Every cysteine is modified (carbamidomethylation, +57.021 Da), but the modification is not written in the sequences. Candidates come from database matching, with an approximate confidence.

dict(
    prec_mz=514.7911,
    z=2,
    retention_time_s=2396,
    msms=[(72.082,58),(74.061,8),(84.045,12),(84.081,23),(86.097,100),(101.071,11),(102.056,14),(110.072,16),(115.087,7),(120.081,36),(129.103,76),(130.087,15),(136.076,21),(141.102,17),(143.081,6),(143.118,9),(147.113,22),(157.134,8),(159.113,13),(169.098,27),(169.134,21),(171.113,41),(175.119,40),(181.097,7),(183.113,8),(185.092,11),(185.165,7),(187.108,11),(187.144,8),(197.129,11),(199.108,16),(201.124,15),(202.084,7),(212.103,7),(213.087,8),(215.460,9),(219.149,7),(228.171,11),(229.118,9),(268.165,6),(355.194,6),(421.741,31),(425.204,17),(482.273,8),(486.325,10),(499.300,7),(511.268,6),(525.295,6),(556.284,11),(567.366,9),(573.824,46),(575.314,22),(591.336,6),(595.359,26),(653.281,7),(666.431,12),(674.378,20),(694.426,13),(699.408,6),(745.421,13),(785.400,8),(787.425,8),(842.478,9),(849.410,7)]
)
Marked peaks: 175.119 (y1 +R), 575.314 (y5), 674.378 (y6 +V), 745.421 (y7 +A), 842.478 (y8 +P), 421.741 (y8^2+), 187.108 (b2 +VS), 355.194 (b4 +PA), 169.098 (b2-H2O), 159.113 (a2), 268.165 (int(PAV)), 72.082 (imm. V), 84.045 (imm. E-H2O), 86.097 (imm. L/I), 102.056 (imm. E)
Putative peptide: VSPAVAESLR (99%)
Mods: none; Calculated mass: 1027.5662 Da; Precursor mass error: +1.4 ppm; Matched intensity: 36%; Taxon: Ectocarpus siliculosus; Residues whose order the peaks leave open: V1-S2, A6-L9
Likely also present: VREPLVPVETM[Oxidation]EK, 3+, precursor 514.95. Ions: 147.113 (y1), 482.273 (b4), 595.359 (b5), 653.281 (y5), 694.426 (b6)

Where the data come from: Derived from Ectocarpus siliculosus. Recorded for this sample: strain: Ec32; material: histones from isolated nuclei; extract: acid-extracted histones, SDS-PAGE gel band, protease digest. Cleavage enzyme: trypsin. Tandem mass spectra were obtained on Q Exactive HF-X by means of HCD fragmentation.